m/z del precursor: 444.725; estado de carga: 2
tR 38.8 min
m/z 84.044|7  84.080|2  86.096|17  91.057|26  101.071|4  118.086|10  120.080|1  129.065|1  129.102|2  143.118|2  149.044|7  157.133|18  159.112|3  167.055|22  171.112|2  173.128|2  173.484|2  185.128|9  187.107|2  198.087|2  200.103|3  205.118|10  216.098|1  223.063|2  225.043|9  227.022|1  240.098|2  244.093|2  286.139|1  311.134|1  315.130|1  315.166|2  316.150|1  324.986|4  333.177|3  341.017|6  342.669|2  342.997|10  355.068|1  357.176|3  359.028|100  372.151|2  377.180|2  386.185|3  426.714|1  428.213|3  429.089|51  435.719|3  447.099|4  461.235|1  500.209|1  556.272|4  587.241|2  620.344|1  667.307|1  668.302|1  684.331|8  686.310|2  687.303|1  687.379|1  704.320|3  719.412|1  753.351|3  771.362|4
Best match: ALGDAQQSV
Assignment confidence: 99%
Also possible: -
Formula: C36H61N11O15
Protein's organism: Homo sapiens
Order not fixed by the main ion series: A1-L2, G3-D4
Peaks accounted for: 84.044 -> imm Q-NH3 | 86.096 -> imm L/I | 101.071 -> imm Q | 118.086 -> y1 | 157.133 -> a2 | 185.128 -> b2 | 187.107 -> y2-H2O | 205.118 -> y2 | 244.093 -> int(GDA) | 286.139 -> int(LGD) | 315.130 -> int(DAQ) | 315.166 -> y3-H2O | 316.150 -> y3-NH3 | 333.177 -> y3 | 357.176 -> b4 | 372.151 -> int(GDAQ) | 428.213 -> b5 | 435.719 -> precursor-H2O²⁺ | 461.235 -> y4 | 556.272 -> b6 | 667.307 -> b7-NH3 | 684.331 -> b7 | 686.310 -> y7-H2O | 704.320 -> y7 | 753.351 -> b8-H2O | 771.362 -> b8

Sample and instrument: Sample: Homo sapiens. Sample conditions: run type: fraction series; strain: SK-N-MC expressing HLA-A*02:01; material: cells; health: Ewing sarcoma; treatment: interferon gamma; dose: 100 IU/mL; time: 24 h; extract: HLA class I peptides (bb7.2 immunoprecipitation); fraction: 9. The spectra come from peptides that were not subjected to protease digestion. Tandem mass spectra were obtained on Orbitrap Fusion by means of HCD fragmentation.